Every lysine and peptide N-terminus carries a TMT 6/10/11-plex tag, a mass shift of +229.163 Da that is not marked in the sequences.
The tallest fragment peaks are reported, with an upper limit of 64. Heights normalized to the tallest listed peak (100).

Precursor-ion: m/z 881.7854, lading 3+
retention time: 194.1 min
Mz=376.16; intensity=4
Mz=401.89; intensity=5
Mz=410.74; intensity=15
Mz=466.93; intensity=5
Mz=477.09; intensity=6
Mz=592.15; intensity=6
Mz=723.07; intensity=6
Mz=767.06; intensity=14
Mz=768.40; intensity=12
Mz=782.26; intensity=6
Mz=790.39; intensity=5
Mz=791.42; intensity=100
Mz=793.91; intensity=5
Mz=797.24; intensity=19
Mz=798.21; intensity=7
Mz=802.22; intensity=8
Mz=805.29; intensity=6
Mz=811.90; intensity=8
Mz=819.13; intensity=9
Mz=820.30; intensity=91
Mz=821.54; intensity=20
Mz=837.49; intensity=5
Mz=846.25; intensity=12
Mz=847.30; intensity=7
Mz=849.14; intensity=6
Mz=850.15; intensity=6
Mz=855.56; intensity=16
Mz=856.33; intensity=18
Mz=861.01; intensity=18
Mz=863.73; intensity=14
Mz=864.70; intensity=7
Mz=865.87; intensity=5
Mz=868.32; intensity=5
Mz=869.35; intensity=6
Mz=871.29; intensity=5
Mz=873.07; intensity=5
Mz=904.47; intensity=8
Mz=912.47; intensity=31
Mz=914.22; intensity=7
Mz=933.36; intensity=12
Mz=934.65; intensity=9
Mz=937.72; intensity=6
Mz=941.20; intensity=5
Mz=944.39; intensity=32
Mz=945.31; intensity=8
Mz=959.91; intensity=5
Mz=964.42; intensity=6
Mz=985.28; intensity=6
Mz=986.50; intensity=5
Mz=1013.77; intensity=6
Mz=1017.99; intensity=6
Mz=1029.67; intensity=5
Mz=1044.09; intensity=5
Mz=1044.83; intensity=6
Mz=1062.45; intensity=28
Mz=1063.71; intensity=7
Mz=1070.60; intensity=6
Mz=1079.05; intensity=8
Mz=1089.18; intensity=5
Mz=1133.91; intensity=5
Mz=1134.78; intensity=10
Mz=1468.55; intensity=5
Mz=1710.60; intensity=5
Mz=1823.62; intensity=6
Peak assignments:
| m/z | ion |
|---|---|
| 376.16 | y1 |
| 477.09 | y2 |
| 592.15 | y3 |
| 820.30 | y5 |
| 410.74 | y5++ |
| 933.36 | y6 |
| 1062.45 | y7 |
| 959.91 | y15++ |
| 797.24 | b5 |
| 944.39 | b6 |
| 1468.55 | b11 |
| 791.42 | b12++ |
| 1710.60 | b13 |
| 856.33 | b13++ |
| 912.47 | b14++ |
| 802.22 | y5-H2O |
| 782.26 | b12-H2O++ |
| 1134.78 | b18++ or y18-NH3++ |
| 798.21 | b5 isotope |
| 945.31 | b6 isotope |
Likeliest peptide: EYFGAFGEIE[Dehydrated]NIELPMDTK [0.45]; else EYFGAFGE[Dehydrated]IENIELPMDTK [0.40]
Positional isomers that this scan does not fully resolve.
Protein match: Heterogeneous nuclear ribonucleoprotein D-like (HNRNPDL, O14979); Protein positions: 251-269; Taxon: Homo sapiens; Measured neutral mass: 2642.334 Da

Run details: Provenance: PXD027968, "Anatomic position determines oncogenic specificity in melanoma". The biological source of the sample is Homo sapiens. Recorded for this sample: strain: WM3918; material: melanoma cells; genotype: CRKL overexpression; extract: anti-V5 immunoprecipitation; multiplexed groups: V5-tagged CRKL bait (6 replicates) and untagged CRKL control (5 replicates). Digestion enzyme: trypsin. The mass spectrometer used was Orbitrap Fusion Lumos, with CID as the fragmentation method. Low-resolution MS/MS; allow 0.5 m/z on fragment masses.